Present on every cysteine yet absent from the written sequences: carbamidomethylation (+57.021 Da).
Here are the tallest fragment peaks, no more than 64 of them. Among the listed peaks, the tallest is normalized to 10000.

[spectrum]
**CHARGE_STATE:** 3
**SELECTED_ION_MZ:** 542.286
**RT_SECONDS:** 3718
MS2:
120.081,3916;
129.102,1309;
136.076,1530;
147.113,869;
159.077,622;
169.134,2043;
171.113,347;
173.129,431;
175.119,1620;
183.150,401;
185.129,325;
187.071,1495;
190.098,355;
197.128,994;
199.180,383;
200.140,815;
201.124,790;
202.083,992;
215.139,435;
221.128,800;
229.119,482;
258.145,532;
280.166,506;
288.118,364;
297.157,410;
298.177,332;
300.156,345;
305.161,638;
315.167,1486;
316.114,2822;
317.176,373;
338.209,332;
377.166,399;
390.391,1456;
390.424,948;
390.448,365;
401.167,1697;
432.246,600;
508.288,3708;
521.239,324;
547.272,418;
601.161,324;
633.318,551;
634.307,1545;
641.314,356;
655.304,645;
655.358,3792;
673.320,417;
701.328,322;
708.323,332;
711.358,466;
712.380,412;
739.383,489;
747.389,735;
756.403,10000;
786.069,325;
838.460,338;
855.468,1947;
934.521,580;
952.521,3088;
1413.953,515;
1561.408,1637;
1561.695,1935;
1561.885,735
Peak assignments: 175.12 [y1]; 508.29 [y4]; 655.36 [y5]; 756.40 [y6]; 855.47 [y7]; 952.52 [y8]; 712.38 [y13++]; 202.08 [b2]; 315.17 [b3]; 673.32 [b7]; 305.16 [y2-NH3]; 739.38 [y6-NH3]; 934.52 [y8-H2O]; 747.39 [y14-NH3++]; 297.16 [b3-H2O]; 655.30 [b7-H2O]; 159.08 [int. GT]; 169.13 [int. PV-CO]; 173.13 [int. SL-CO]; 185.13 [int. LA]; 187.07 [int. EG]; 197.13 [int. PV]; 201.12 [int. SL]; 280.17 [int. TPV-H2O]; 288.12 [int. EGT]; 298.18 [int. TPV]; 120.08 [immonium F]
Call: NSLAEGTPVTFSVFR - confident, 99%
Mods: none
Formula: C73H113N19O23
Calculated mass: 1623.8257 Da
Explained intensity: 61%
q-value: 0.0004
Source protein: NYN domain-containing protein (FUT82_03675, A0A0B7GZI4)
Position in protein: 278-292
Order taken from the database: N1-S2, A4-T7, S12-F14

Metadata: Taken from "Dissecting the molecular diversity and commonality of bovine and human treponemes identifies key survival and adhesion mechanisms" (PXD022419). The sample: organism: Treponema phagedenis; material: cell pellet. The digesting enzyme was trypsin. Mass spectrometer: Q Exactive.